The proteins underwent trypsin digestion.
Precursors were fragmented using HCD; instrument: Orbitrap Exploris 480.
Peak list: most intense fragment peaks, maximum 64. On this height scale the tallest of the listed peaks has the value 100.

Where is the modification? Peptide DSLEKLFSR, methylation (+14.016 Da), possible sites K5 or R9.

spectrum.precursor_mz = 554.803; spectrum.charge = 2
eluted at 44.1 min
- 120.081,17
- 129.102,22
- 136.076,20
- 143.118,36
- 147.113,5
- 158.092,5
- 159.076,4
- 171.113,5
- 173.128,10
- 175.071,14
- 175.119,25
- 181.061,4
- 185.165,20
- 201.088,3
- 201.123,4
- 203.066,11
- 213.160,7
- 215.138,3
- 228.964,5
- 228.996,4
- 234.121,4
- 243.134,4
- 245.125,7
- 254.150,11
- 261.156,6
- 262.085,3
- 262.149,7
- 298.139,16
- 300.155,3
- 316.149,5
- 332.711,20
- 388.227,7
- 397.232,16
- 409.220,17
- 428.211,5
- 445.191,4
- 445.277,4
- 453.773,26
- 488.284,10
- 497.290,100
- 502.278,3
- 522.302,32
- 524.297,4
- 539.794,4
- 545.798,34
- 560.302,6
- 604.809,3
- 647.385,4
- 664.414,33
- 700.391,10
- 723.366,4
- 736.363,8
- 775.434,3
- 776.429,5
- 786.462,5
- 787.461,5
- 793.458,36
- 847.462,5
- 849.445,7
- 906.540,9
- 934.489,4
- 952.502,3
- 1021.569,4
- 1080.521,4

K5 carries the modification: DSLEK(me)LFSR. ion(s): y1 at 175.119, y3 at 409.220 and y4 at 522.302 | fits: K5 | does not fit: R9.

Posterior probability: 90%
Peak annotations:
120.081 → F immonium
158.092 → y1-NH3
173.128 → internal SL-CO
175.071 → a2
175.119 → y1
201.123 → internal SL
203.066 → b2
215.138 → internal LE-CO
243.134 → internal LE
245.125 → y2-NH3
262.149 → y2
298.139 → b3-H2O
316.149 → b3
332.711 → y5²⁺
388.227 → y6-H2O²⁺
397.232 → y6²⁺
409.220 → y3
445.191 → b4
453.773 → y7²⁺
488.284 → y8-H2O²⁺
497.290 → y8²⁺
522.302 → y4
545.798 → precursor-H2O²⁺
647.385 → y5-NH3
664.414 → y5
700.391 → b6
776.429 → y6-NH3
793.458 → y6
847.462 → b7
906.540 → y7
934.489 → b8